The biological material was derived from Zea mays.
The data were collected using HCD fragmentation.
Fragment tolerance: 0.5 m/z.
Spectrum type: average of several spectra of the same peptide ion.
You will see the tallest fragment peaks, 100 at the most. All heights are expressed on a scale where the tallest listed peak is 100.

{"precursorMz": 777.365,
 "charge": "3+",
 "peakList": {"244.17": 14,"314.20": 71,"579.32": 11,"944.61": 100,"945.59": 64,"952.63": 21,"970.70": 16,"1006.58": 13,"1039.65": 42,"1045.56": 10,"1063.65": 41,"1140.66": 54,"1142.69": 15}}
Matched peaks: 970.70 y19^2; 1006.58 y10 or b19^2; 1045.56 y11-H2O; 1063.65 y20^2 or y11
Candidate peptides:
  FGWSNHNHSSIGTISSIDADGK (possible, 60%)
  something unlisted (possible, 40%)